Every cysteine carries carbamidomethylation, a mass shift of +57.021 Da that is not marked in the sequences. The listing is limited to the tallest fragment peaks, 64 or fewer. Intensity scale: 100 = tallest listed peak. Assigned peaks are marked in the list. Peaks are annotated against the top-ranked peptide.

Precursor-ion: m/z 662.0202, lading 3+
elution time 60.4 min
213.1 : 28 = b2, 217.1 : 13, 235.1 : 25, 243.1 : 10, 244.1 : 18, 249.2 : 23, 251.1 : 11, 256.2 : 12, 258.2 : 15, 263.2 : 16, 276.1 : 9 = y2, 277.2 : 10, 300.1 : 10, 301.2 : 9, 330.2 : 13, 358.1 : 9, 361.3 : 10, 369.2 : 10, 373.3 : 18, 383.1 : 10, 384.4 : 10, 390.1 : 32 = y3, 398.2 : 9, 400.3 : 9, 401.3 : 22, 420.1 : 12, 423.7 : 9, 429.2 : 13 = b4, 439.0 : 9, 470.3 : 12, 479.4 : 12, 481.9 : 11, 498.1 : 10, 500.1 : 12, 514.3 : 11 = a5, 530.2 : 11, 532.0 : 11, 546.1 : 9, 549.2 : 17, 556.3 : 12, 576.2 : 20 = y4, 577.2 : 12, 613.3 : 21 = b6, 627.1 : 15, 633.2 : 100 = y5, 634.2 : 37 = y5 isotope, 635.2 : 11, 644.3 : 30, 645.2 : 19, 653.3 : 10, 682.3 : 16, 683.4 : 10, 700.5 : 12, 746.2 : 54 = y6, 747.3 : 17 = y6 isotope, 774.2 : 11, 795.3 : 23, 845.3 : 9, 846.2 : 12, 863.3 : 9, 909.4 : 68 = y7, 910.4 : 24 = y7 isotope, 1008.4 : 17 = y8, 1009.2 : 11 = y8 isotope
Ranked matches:
- IVTDLALSYVYIGWNEK: 0.98
Mods: none; Formula: C94H142N20O27; Precursor mass error: +1.7 ppm; Matched intensity: 42%; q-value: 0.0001; Species: Bacillus subtilis; Order not shown by the fragments: I1-V2, T3-D4, L5-A6, L7-Y9, E16-K17

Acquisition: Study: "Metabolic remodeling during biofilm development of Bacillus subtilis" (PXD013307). Sample: Bacillus subtilis subsp. subtilis NCIB 3610 = ATCC 6051 = DSM 10. Digestion enzyme: trypsin. The spectra were recorded with HCD fragmentation. Low-resolution MS/MS; allow 0.5 m/z on fragment masses.